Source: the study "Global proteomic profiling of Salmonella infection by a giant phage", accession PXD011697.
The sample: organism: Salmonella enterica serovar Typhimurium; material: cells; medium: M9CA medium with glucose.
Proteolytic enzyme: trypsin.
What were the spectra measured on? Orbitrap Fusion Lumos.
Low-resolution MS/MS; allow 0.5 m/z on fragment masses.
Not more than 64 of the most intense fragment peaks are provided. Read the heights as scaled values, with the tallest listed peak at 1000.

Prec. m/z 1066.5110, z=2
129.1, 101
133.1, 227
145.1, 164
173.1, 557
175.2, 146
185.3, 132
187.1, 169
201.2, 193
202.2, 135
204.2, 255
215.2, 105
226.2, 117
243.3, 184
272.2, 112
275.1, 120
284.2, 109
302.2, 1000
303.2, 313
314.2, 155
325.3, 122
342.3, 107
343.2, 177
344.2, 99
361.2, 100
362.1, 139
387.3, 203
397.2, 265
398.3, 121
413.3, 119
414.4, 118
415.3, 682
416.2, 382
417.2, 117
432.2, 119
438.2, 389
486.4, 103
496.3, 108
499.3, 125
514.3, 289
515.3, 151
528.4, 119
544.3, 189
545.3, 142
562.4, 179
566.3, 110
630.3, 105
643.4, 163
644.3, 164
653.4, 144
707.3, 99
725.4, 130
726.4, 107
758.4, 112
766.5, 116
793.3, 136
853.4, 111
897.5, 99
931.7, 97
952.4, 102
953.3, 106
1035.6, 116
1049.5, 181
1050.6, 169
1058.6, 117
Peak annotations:
- 302.2: b3
- 415.3: b4
- 173.1: b2
- 514.3: b5
- 397.2: b4-18
- 204.2: y2
- 133.1: y1
- 387.3: a4 or y4-17
- 187.1: y2-17
- 145.1: a2
- 643.4: b6
- 1058.6: b10
- 284.2: b3-18
- 496.3: b5-18
- 486.4: a5
Likeliest peptide: TAELVEGDDKPVLSNC[+57.0215]SLAN
Reliability: high, 90%
Molecular formula: C88H146N24O35S
Theoretical neutral mass: 2131.0103 Da
Mass error: -1.3 ppm
Explained intensity: 39%
Backbone bonds with an ion: 8 of 19
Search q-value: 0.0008
Measured neutral mass: 2131.007 Da
Order not shown by the fragments: T1-A2, G7-K10, P11-L18